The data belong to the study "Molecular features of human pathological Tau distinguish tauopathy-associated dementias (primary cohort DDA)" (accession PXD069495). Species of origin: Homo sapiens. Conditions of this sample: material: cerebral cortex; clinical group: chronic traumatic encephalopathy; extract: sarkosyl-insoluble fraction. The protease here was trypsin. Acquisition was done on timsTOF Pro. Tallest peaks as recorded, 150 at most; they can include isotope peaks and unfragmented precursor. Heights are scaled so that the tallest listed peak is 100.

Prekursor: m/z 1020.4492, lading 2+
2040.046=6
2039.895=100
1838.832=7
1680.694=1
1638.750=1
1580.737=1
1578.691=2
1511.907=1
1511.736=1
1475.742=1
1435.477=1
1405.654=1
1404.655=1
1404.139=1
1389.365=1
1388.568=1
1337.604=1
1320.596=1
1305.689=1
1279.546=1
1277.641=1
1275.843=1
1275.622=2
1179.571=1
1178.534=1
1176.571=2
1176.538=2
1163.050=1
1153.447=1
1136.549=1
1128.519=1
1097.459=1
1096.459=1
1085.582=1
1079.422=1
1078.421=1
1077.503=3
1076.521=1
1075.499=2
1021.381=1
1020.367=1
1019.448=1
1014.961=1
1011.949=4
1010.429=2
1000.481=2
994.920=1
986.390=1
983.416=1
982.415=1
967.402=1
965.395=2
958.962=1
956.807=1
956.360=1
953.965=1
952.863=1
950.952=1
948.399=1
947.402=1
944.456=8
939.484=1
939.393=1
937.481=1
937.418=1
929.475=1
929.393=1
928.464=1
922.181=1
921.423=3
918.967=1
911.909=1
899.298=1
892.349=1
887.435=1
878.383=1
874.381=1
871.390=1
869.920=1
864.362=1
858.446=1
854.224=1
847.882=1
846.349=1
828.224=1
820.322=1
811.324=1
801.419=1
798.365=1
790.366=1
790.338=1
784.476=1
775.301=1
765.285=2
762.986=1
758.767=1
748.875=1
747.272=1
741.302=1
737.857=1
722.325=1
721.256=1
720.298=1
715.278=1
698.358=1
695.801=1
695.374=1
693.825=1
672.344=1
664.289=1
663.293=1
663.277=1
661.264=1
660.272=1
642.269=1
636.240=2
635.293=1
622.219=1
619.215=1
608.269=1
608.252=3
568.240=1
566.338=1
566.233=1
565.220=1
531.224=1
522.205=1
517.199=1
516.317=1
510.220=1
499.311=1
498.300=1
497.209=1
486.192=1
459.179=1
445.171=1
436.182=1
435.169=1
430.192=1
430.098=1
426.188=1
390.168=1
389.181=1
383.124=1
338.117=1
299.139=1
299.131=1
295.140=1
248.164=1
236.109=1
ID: SNPYC[+71.0371]EVTMGSQC[+71.0371]HITK, probability 99%
Modified residues: propionamide on C5 and propionamide on C13
Bonds covered: 13 of 16
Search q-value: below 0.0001
Protein match: Intersectin-1 (ITSN1, Q15811)
Position in protein: 1617-1633
Organism: Homo sapiens
Measured neutral mass: 2038.884 Da
Annotation: 248.164 is y2, 299.131 is b3, 389.181 is int. VTMG, 435.169 is int. PYC[+71.0371], 445.171 is b4-NH3, 498.300 is y4, 619.215 is b5-NH3, 636.240 is b5, 663.277 is int. PYC[+71.0371]EV, 672.344 is y5, 693.825 is y12-H2O²⁺, 747.272 is b6-H2O, 765.285 is b6, 846.349 is b7-H2O, 864.362 is b7, 871.390 is y14²⁺, 887.435 is y7, 944.456 is y8, 947.402 is b16²⁺, 965.395 is b8, 1011.949 is parent-NH3²⁺, 1075.499 is y9, 1078.421 is b9-H2O, 1079.422 is b9-NH3, 1153.447 is b10, 1176.538 is y10, 1275.622 is y11, 1578.691 is y13, 1838.832 is y15, 2039.895 is parent